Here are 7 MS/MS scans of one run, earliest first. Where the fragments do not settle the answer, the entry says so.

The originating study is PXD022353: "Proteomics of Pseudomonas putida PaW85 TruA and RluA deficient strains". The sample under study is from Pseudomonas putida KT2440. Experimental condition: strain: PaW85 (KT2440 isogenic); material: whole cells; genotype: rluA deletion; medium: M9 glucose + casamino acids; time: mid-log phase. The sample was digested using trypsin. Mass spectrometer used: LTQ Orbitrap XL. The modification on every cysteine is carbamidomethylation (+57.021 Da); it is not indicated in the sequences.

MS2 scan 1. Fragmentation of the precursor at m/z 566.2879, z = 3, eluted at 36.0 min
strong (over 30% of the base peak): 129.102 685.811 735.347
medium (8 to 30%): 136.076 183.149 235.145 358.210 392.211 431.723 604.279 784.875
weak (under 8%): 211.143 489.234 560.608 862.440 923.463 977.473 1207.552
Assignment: KVVYTEN(+0.98)AARGDTSGK
Reliability: probable, 90%
Modified residues: deamidation on N7; Formula: C71H117N21O27; Share of listed intensity explained: 85%; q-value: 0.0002; Organism: Pseudomonas putida; Residues whose order the peaks leave open: T5-E6, A8-D12, T13-K16
Fragment annotation:
y1-18: 129.102
y14^2: 735.347
y13^2: 685.811
y9^2: 431.723
y12^2: 604.279
y15^2: 784.875
y4: 392.211
immonium Y: 136.076
b2-17: 211.143
precursor-17^3: 560.608
y10: 977.473
y12: 1207.552
y10^2: 489.234
y9: 862.440

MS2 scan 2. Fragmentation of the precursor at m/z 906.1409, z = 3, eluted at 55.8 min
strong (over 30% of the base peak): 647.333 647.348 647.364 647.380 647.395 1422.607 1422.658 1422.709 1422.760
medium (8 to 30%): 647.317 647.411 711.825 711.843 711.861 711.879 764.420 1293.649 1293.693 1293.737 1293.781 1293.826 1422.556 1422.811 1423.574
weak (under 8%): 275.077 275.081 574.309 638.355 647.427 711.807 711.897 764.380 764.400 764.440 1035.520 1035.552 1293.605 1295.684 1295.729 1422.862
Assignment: none found

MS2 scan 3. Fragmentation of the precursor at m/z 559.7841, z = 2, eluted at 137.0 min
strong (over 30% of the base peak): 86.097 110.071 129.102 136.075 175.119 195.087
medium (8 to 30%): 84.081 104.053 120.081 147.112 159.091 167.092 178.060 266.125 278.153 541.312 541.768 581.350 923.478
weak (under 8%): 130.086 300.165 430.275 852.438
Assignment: GHAFAGLWMK isolated at M+1
Reliability: likely, 80%
Fragment annotation:
b2: 195.087
immonium L/I: 86.097
immonium H: 110.071
y1-18: 129.102
a2: 167.092
immonium M: 104.053
b3: 266.125
immonium W: 159.091
y8: 923.478
y1: 147.112
immonium F: 120.081
immonium K-17: 84.081
y2: 278.153
y1-17: 130.086
y7: 852.438

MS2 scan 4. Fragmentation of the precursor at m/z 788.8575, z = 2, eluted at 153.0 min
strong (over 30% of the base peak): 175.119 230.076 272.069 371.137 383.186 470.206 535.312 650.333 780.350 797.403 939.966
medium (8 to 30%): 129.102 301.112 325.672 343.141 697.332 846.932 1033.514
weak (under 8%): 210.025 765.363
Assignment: CQ(-17.03)VVNLDDDFGRR
Reliability: likely, 75%
Fragment annotation:
b3: 371.137
y1: 175.119
y4: 535.312
y6^2: 383.186
b4: 470.206
b2: 272.069
y5: 650.333
precursor-17^2: 780.350
b6: 697.332
a3: 343.141
y6: 765.363

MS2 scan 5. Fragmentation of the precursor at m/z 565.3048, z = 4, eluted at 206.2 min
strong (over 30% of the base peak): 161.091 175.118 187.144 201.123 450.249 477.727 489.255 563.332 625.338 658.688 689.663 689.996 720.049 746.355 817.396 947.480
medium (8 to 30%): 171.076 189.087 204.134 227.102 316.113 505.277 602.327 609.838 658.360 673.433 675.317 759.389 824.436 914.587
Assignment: LGTVAQAVDQACEGAISAVLKR isolated at M+1
Reliability: possible, 60%
Fragment annotation:
y1: 175.118
y6: 673.433
y11^2: 602.327
y14^2: 759.389

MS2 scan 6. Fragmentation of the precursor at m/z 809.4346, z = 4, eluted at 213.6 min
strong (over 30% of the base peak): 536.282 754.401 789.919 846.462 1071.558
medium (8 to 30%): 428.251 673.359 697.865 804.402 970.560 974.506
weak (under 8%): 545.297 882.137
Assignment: LSAHDLRPAQFSALAIIDQNPGLMQADLAR isolated at M+2
Reliability: possible, 50%
Close rivals: LSAHDLRPAQFSALAIIEQTPGLMQADLAR isolated at M+1 - possible, 40%
More than one sequence is compatible with the scan.
Fragment annotation for the first candidate:
b15^2: 789.919
y10: 1071.558
b14^2: 754.401
y10^2: 536.282
b16^2: 846.462
y7: 804.402
b13^2: 697.865
y6: 673.359
y9: 974.506
y5: 545.297

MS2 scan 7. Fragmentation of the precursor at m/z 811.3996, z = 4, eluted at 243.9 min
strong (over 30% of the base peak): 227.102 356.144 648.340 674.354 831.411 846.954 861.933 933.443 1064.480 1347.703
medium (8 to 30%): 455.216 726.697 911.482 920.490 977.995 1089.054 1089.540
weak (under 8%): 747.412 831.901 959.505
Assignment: HFYLSIDGMPEEVVFEPLNEFVGGGSSKR isolated at M+2
Reliability: possible, 50%
Close rivals: HFYLSIDGMPEEVVFEPLNEFVSGGGSKR isolated at M+2 - possible, 40%
More than one sequence is compatible with the scan.
Fragment annotation for the first candidate:
y13^2: 674.354
b9: 1064.480
PEE internal: 356.144
y7: 648.340
b8: 933.443
y13: 1347.703
PE internal: 227.102
y16^2: 861.933
y17^2: 911.482
PEEV internal: 455.216
y20^2: 1089.054
y8: 747.412